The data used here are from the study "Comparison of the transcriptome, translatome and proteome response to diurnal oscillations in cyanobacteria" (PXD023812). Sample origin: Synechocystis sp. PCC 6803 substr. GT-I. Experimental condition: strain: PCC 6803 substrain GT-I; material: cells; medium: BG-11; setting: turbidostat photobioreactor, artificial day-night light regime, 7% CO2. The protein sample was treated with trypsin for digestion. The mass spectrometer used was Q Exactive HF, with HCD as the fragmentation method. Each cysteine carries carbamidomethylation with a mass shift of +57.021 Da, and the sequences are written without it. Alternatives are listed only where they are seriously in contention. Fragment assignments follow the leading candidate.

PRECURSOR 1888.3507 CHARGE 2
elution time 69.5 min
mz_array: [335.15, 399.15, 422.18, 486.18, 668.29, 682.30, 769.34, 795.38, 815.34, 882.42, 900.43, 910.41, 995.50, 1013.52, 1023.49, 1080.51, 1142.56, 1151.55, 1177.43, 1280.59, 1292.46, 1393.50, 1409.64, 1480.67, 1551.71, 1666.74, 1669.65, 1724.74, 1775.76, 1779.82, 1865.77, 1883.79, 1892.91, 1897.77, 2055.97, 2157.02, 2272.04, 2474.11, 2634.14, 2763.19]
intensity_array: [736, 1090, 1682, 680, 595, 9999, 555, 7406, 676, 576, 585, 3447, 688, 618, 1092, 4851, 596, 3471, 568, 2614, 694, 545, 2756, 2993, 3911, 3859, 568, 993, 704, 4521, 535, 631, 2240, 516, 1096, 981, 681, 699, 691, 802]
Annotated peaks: y5+ (682.30), y6+ (795.38), y9+ (1080.51), y16+ (1779.82), y14+ (1551.71), y15+ (1666.74), y10+ (1151.55), y7+ (910.41), y13+ (1480.67), y12+ (1409.64), y11+ (1280.59), y17+ (1892.91), y3+ (422.18), y18+ (2055.97), y8+ (1023.49), int PDGE (399.15), y31++ (1724.74), y19+ (2157.02), y24+ (2763.19), y2+ (335.15), y22+ (2474.11), y23+ (2634.14), b10-H2O+ (995.50), y20+ (2272.04), int PDGES (486.18), b17+ (1883.79), b10+ (1013.52), b11+ (1142.56), b9+ (900.43), b9-H2O+ (882.42), b17-H2O+ (1865.77)
Candidate: LITPDGESSIECSDDTYILDAAEEAGLDLPYSCR, confident
Modified residues: only the fixed ones | Monoisotopic mass: 3774.6764 Da | Matched intensity: 93% | Neutral mass: 3774.687 Da | Stretches of unproven order: L1-T3, P4-S9, S13-D14, P30-Y31, C33-R34